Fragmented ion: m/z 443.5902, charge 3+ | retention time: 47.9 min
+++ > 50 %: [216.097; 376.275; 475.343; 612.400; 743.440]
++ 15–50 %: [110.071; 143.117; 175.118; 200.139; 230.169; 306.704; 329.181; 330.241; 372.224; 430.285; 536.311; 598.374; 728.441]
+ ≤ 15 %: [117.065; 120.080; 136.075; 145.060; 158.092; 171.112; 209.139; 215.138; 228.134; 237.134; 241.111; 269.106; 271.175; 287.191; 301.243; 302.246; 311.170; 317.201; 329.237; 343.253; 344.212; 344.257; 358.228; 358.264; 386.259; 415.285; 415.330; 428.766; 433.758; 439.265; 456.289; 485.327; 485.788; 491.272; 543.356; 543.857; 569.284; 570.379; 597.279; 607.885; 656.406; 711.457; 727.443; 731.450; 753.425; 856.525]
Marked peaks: H immonium = 110.071, a2+ = 117.065, GI-CO internal = 143.117, b2+ = 145.060, GI internal = 171.112, NI-CO internal = 200.139, HV-CO internal = 209.139, IT internal = 215.138, TN internal = 216.097, NI internal = 228.134, whole tag = 230.169, HV internal = 237.134, MH-CO internal = 241.111, MH internal = 269.106, y3++ = 306.704, ITN-H2O internal = 311.170, ITN internal = 329.181, y1-H2O+ = 358.264, y4++ = 372.224, y1+ = 376.275, y5++ = 428.766, y2+ = 475.343, y6++ = 485.788, y7++ = 536.311, y3+ = 612.400, y4+ = 743.440, y5+ = 856.525
Top hit: SGITNIMHVK(tmt), confident
Modified residues: a TMT 6/10/11-plex tag on K10
Molecular formula: C55[13C]4H102N15[15N]O16S
Calculated monoisotopic mass: 1327.7485 Da
Precursor mass error: +0.2 ppm
Bonds covered: 8 of 9
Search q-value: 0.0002

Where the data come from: In terms of species, the sample is from Felis catus. Recorded for this sample: material: kidney cortex. Enzymatic digestion was performed using trypsin. The mass spectrometer was Orbitrap Fusion Lumos.